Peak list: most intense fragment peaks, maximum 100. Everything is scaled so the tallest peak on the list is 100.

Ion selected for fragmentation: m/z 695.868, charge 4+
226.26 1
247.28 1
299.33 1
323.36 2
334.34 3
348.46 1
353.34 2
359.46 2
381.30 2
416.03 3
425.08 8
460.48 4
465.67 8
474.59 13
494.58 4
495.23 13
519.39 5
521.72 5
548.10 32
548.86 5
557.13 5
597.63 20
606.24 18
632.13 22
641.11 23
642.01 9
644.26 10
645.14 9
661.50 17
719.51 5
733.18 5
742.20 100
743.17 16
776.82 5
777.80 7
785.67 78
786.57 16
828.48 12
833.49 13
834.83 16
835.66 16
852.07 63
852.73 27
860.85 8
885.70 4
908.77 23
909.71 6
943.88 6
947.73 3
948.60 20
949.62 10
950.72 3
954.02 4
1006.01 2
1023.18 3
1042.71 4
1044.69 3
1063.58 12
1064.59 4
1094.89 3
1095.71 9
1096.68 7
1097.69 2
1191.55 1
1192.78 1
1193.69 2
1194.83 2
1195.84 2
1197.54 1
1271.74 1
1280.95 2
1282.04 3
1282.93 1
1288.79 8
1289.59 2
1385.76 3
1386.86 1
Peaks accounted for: 519.39 is y4; 719.51 is y6 +LS; 833.49 is y7 +N; 948.60 is y8 +N(deam); 1063.58 is y9 +D; 1288.79 is y11 +PK; 1385.76 is y12 +P; 742.20 is y13(2+) +P; 495.23 is y13(3+); 785.67 is y14(2+) +S; 834.83 is y15(2+) +V; 828.48 is y22(3+); 852.07 is y23(3+) +A; 947.73 is b9-H2O; 1095.71 is b10-NH3; 548.10 is b10-H2O(2+); 1193.69 is b11-H2O; 1194.83 is b11-NH3; 641.11 is b12-H2O(2+); 606.24 is y5 or y16(3+); 908.77 is y16(2+) or b17-NH3(2+); 949.62 is y8 M+1; 1064.59 is y9 M+1; 1096.68 is b10-NH3 M+1; 1195.84 is b11-NH3 M+1; 1289.59 is y11 M+1; 1386.86 is y12 M+1
Leading candidate: QVAVRPQSVFVSPPPKDN(deam)NLSC(cam)ALR (85%); else QVAVRPQSVFVSPPPKDNN(deam)LSC(cam)ALR (10%)
The peaks do not settle the modification site.
Mods: deamidation on N18 and carbamidomethylation on C22 | Formula: C121H198N36O37S | Intensity explained: 61% | Cleavages seen: 12 of 24 | Measured neutral mass: 2779.443 Da

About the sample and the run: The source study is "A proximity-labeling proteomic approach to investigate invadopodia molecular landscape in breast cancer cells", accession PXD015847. Species of origin: Homo sapiens. Sample details: strain: MDA-MB-231; material: cells; extract: avidin pulldown of biotinylated proteins. Proteins were subjected to digestion with trypsin. Which instrument? LTQ Orbitrap Velos. Fragments were measured at unit resolution, so match them within 0.5 m/z.